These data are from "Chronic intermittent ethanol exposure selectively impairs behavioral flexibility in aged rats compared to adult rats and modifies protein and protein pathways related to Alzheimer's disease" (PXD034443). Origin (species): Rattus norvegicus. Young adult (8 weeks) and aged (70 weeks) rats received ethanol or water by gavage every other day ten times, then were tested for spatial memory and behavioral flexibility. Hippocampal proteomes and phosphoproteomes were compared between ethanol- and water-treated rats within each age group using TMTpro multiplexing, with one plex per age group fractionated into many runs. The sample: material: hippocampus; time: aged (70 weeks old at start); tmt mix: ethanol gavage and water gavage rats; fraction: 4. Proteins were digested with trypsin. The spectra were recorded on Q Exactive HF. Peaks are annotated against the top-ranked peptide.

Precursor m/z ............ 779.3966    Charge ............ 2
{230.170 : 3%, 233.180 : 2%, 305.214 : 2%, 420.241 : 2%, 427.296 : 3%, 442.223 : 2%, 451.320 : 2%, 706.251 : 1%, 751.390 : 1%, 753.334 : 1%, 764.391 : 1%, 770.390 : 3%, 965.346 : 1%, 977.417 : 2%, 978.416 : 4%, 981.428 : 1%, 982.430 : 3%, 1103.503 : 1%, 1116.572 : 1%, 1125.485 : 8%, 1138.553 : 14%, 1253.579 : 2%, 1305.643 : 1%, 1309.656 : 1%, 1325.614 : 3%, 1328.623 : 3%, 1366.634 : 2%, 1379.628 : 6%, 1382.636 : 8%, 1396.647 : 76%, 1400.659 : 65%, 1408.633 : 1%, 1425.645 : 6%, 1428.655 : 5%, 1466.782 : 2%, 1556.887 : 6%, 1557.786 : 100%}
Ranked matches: no reliable match
Measured neutral mass: 1556.779 Da